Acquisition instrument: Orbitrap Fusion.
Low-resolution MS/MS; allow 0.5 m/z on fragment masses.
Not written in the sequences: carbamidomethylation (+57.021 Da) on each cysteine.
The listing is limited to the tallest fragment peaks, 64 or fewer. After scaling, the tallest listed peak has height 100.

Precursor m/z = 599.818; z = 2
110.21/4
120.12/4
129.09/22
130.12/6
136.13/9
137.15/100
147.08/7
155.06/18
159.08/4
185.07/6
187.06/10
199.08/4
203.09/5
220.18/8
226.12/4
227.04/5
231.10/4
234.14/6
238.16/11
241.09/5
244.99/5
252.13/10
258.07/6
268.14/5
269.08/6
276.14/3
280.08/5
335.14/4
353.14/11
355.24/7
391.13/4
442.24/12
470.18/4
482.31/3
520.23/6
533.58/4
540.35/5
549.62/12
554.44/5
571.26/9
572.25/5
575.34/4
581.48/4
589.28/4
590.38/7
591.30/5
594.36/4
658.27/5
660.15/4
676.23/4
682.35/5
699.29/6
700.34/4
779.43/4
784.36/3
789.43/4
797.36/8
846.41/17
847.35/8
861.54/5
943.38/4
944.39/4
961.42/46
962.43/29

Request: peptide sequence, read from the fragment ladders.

Precursor at m/z 599.818 and 2+, hence neutral mass 1197.621 Da.

y series read C-terminus first; origin at water plus a proton (19.018):
y 155.06: +136.04 = an unresolved gap
y 268.14: +113.08 = L/I
y 355.24: +87.10 = S
y 442.24: +87.00 = S
y 571.26: +129.02 = E
y 699.29: +128.03 = K/Q
y 846.41: +147.12 = F
y 961.42: +115.01 = D
Mass difference, last y ion to MH+: 237.21 = an unresolved gap

The b-ion series, read from the N-terminus, with a start of 1.007 (one proton):
b 238.16: +237.15 = an unresolved gap
b 353.14: +114.98 = D

These singly charged ions give only part of the sequence: {237.15}DF(K/Q)ESSL{136.04}. Mass does not tell L from I, so L stands for either.

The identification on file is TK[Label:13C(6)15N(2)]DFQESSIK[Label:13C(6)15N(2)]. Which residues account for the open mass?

237.15 Da is TK[Label:13C(6)15N(2)], whose residues add up to 237.157.
136.04 Da is K[Label:13C(6)15N(2)], whose residues add up to 136.109.
The whole peptide comes to 1197.621 Da, against 1197.621 measured.

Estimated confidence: secure
Matched peaks: 120.12 is Imm-F | 137.15 is y1-H2O | 155.06 is y1 | 220.18 is b2-H2O | 238.16 is b2 | 268.14 is y2 | 335.14 is b3-H2O | 353.14 is b3 | 355.24 is y3 | 442.24 is y4 | 549.62 is y9++ | 571.26 is y5 | 682.35 is y6-NH3 | 699.29 is y6 | 846.41 is y7 | 847.35 is y7 13C | 943.38 is y8-H2O | 961.42 is y8 | 962.43 is y8 13C